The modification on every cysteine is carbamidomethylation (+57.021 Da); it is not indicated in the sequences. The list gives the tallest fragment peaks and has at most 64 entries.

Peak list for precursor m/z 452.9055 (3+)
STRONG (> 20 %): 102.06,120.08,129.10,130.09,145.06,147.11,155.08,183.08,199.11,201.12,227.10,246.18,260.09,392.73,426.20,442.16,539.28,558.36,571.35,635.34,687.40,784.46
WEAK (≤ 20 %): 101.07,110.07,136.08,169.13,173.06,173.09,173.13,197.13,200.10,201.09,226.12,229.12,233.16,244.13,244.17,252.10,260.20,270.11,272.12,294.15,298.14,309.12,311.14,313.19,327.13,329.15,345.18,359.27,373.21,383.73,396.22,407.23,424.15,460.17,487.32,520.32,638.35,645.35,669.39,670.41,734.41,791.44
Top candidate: EASGDLPEAQIVK
Probability: 0.99
Lower-ranked matches: -
Protein: Nuclear pore complex protein Nup98-Nup96 (NUP98, P52948); Protein's organism: Homo sapiens; Order not shown by the fragments: E1-A2, S3-D5
Peak labels: [(101.07, "imm. Q"), (102.06, "a1"), (129.10, "y1-H2O"), (130.09, "y1-NH3"), (147.11, "y1"), (173.09, "a2"), (183.08, "b2-H2O"), (201.09, "b2"), (244.17, "y4++"), (246.18, "y2"), (260.09, "int SGD"), (270.11, "b3-H2O"), (298.14, "int PEA"), (311.14, "int EAQ-H2O"), (313.19, "int AQI"), (327.13, "b4-H2O"), (329.15, "int EAQ"), (359.27, "y3"), (383.73, "y7-H2O++"), (392.73, "y7++"), (426.20, "int PEAQ"), (442.16, "b5-H2O"), (460.17, "b5"), (487.32, "y4"), (539.28, "int PEAQI"), (558.36, "y5"), (638.35, "int PEAQIV"), (669.39, "y6-H2O"), (687.40, "y6"), (784.46, "y7")]

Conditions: Sample species: Homo sapiens. Sample conditions: method: Q Exactive, LC-MS/MS. Proteins were cut into peptides with trypsin. Dissociation method: HCD.